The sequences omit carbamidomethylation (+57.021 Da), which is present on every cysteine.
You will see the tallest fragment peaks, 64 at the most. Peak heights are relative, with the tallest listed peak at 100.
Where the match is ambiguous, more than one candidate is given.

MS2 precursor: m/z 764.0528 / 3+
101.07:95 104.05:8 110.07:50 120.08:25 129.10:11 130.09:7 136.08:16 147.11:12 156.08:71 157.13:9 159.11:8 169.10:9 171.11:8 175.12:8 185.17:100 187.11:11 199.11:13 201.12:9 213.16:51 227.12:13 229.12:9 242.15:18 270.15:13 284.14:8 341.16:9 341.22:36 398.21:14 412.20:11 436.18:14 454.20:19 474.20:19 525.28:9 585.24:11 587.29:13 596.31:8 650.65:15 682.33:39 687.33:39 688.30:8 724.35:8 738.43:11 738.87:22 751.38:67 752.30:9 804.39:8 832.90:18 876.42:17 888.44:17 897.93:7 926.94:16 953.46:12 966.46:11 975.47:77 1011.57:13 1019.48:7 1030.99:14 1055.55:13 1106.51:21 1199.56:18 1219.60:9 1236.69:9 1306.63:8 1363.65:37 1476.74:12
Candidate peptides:
1. VIQPTSGMIGSLSMHPELANAH (prob. 99%)
Modifications: none; Formula: C98H160N28O31S2; Precursor mass error: +5.2 ppm; Intensity explained: 73%; Source protein: Desmoglein-1 (DSG1, Q02413); Observed mass: 2289.137 Da; Order not fixed by the main ion series: V1-I2, P16-E17
Annotation: [(185.17, "a2"), (101.07, "Q immonium"), (975.47, "y19(2+)"), (156.08, "y1"), (751.38, "y7"), (213.16, "b2"), (110.07, "H immonium"), (682.33, "y13(2+)"), (1363.65, "y13"), (341.22, "b3"), (738.87, "y14(2+)"), (1106.51, "y10"), (474.20, "int(PTSGM)"), (242.15, "int(IQ)"), (832.90, "y16(2+)"), (876.42, "y17(2+)"), (888.44, "y8"), (926.94, "y18(2+)"), (650.65, "y19(3+)"), (1030.99, "y20-17(2+)"), (227.12, "y2"), (199.11, "int(PT)"), (587.29, "int(PTSGMI)"), (1476.74, "y14"), (966.46, "y19-18(2+)"), (412.20, "y4"), (341.16, "y3"), (1219.60, "y11"), (525.28, "y5"), (201.12, "int(SL)"), (171.11, "int(IG)"), (804.39, "y15(2+)"), (596.31, "int(PELANA)"), (1306.63, "y12"), (104.05, "M immonium"), (1019.48, "y9")]

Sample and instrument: Sample species: Homo sapiens. The sample: material: saliva; clinical group: healthy; fraction: 6. Precursors were fragmented using HCD.